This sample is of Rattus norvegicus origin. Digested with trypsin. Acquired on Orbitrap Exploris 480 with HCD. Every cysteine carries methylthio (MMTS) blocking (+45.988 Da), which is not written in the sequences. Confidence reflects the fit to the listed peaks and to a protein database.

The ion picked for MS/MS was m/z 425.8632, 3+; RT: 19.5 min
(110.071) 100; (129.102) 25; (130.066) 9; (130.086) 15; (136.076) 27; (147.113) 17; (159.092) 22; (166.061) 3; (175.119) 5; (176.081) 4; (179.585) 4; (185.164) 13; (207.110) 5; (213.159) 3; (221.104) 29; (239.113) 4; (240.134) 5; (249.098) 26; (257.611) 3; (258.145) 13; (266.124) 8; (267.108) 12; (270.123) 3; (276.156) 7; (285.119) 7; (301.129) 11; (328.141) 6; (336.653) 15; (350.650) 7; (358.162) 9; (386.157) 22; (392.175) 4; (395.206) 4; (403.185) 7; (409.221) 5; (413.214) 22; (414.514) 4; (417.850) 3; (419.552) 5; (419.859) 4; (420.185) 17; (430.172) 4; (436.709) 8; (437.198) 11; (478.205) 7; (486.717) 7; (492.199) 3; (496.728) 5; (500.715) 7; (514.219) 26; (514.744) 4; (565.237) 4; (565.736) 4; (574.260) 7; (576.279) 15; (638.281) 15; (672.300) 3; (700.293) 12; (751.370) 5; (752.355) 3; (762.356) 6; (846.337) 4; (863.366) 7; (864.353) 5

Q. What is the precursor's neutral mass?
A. Subtract 1.00728 from the m/z and multiply the result by 3: 1274.568 Da.

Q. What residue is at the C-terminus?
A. Lysine [K].

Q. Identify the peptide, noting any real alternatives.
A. (-17.03)-QHHQWYHEK 99%

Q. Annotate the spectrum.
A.
110.071 imm. H
129.102 y1-H2O
130.066 y2-NH3²⁺
130.086 y1-NH3
136.076 imm. Y
147.113 y1
159.092 imm. W
207.110 y3²⁺
221.104 a2
239.113 HE-CO internal
249.098 b2
257.611 b4²⁺
258.145 y2-H2O
266.124 HQ internal
267.108 HE internal
276.156 y2
301.129 YH internal
350.650 b5²⁺
358.162 a3
386.157 b3
395.206 y3-H2O
403.185 HHQ internal
413.214 y3
419.859 precursor-H2O³⁺
420.185 precursor-NH3³⁺
430.172 YHE internal
436.709 y6-H2O²⁺
437.198 y6-NH3²⁺
478.205 QWY internal
492.199 b7-NH3²⁺
500.715 b7²⁺
514.219 b4
565.237 b8²⁺
565.736 b8²⁺ M+1
574.260 y8-NH3²⁺
576.279 y4
638.281 precursor²⁺
672.300 a5
700.293 b5
762.356 y5
846.337 b6-NH3
863.366 b6

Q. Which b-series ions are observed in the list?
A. b2, b3, b4, b5, b6, b7 and b8.

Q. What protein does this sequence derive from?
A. 3-oxo-5-alpha-steroid 4-dehydrogenase 1 (Srd5a1, P24008), residues 235 to 243; number of other genes with the same peptide: 1.